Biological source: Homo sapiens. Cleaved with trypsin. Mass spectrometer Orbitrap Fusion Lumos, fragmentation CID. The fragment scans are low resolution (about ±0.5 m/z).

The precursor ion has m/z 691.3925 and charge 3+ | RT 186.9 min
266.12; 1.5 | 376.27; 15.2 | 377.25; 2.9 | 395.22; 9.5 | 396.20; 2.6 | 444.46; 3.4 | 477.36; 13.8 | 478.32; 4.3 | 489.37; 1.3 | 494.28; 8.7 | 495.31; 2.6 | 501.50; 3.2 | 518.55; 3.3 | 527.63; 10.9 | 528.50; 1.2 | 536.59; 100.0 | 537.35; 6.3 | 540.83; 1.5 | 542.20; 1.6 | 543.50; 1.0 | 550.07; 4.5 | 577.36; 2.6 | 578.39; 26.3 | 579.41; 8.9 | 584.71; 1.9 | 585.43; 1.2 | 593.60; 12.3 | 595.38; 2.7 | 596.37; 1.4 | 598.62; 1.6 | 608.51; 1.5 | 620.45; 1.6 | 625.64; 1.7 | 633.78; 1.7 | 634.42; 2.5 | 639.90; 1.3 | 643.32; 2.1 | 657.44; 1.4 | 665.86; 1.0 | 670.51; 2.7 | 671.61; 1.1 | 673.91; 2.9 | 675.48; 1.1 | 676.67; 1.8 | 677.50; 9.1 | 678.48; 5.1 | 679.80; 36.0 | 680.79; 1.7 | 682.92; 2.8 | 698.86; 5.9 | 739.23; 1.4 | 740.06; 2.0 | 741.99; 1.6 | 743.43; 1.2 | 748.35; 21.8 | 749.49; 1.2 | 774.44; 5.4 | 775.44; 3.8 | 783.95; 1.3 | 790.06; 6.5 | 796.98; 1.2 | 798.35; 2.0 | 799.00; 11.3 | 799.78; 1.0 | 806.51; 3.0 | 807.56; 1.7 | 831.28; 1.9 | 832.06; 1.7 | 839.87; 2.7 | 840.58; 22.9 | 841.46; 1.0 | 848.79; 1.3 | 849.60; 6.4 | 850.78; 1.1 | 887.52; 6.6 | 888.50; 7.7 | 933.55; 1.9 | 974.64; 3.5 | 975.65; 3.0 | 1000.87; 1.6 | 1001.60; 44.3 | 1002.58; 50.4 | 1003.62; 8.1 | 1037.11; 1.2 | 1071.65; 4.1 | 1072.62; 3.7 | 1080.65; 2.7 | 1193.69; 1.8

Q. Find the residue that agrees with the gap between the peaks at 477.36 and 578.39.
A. Observed 101.03, residue mass 101.05, matched to threonine (T).

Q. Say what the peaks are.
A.
376.27 y1 +K[+229.1629]
477.36 y2 +T
578.39 y3 +T
677.50 y4 +V
806.51 y5 +E
974.64 y7 +PA
1071.65 y8 +P
536.59 y8^2
593.60 y9^2 +N
643.32 b3 +[+229.1629]-IWN
774.44 b4 +M
887.52 b5 +L
1001.60 b6 +N
550.07 b7^2 +P
748.35 b11^2
1080.65 b7-H2O
377.25 y1+i
478.32 y2+i
579.41 y3+i
678.48 y4+i
807.56 y5+i

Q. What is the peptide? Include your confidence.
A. {"[+229.1629]-IWNMLNPPAEVTTK[+229.1629]": "very high"}

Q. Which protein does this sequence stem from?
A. X-ray repair cross-complementing protein 5 (XRCC5, P13010), residues 512 to 525.

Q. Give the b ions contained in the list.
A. b3, b4, b5, b6, b7 and b11.

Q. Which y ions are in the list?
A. y1, y2, y3, y4, y5, y7, y8 and y9.

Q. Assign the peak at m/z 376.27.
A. m/z 376.27 is identified as y1, representing the last residue (K), charge 1+.